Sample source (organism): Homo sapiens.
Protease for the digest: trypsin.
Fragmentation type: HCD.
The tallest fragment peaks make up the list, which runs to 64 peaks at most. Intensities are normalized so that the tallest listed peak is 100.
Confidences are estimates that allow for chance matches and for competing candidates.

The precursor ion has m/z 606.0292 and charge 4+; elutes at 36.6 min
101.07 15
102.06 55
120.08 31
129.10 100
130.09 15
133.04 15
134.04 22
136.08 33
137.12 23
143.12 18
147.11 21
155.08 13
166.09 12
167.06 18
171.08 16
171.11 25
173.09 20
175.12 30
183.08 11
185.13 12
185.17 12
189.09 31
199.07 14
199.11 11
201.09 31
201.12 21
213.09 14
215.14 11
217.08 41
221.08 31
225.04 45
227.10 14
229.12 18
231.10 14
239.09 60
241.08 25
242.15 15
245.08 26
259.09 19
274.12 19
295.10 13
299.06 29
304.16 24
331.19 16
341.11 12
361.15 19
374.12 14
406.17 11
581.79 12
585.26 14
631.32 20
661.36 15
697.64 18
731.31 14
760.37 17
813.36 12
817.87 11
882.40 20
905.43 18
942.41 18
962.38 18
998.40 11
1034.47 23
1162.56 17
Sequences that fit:
1. EALQSEEDEEVKEEDTEQKR (99%)
Modified residues: none; Calculated monoisotopic mass: 2420.0827 Da; Explained intensity: 25%
Fragment assignments: 175.12 = y_1 +R; 661.36 = y_5; 331.19 = y_5++; 905.43 = y_7 +ED; 1034.47 = y_8 +E; 1162.56 = y_9 +K; 581.79 = y_9++; 631.32 = y_10++ +V; 760.37 = y_12++ +EE; 817.87 = y_13++ +D; 882.40 = y_14++ +E; 201.09 = b_2 +EA; 183.08 = b_2-H2O; 102.06 = a_1; 173.09 = a_2; 374.12 = int EED; 101.07 = imm. Q